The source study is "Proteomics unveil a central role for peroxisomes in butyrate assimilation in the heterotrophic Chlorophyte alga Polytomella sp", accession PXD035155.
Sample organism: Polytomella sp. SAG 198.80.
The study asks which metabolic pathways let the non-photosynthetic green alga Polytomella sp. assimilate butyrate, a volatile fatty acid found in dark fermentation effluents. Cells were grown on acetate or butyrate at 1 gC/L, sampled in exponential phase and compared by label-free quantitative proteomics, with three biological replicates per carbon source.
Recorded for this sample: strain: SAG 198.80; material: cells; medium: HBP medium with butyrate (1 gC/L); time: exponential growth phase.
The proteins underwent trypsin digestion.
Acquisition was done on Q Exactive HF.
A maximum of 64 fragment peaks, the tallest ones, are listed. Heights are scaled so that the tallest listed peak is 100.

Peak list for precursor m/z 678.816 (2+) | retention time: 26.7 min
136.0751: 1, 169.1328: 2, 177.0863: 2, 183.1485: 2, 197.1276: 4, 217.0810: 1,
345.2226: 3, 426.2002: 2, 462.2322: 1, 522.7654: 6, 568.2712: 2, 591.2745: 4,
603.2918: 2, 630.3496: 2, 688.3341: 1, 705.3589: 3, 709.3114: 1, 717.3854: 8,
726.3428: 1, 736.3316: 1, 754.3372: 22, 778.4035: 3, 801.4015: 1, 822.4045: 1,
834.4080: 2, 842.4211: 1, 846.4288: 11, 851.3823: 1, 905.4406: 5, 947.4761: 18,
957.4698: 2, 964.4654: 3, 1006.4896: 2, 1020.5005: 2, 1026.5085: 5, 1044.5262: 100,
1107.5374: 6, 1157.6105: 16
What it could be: {"DAKFEYPISESA": "99%"}
Modifications: none | Molecular formula: C61H89N13O22 | Theoretical neutral mass: 1355.6245 Da | Explained intensity: 16% | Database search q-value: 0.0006 | Precursor neutral mass: 1355.617 Da | Order not shown by the fragments: D1-F4, S9-E10, S11-A12
What each peak is:
* 177.0863 = y2
* 603.2918 = y6
* 462.2322 = b4
* 591.2745 = b5
* 754.3372 = b6
* 851.3823 = b7
* 426.2002 = b7++
* 964.4654 = b8
* 736.3316 = b6-H2O
* 726.3428 = a6
* 136.0751 = immonium Y
Likely interfering peptide: VPIPTESGLDAVR (2+, m/z 677.37): b2 197.1276, y3 345.2226, y6 630.3496, y7 717.3854, y8 846.4288, y9 947.4761, y10 1044.5262, y11 1157.6105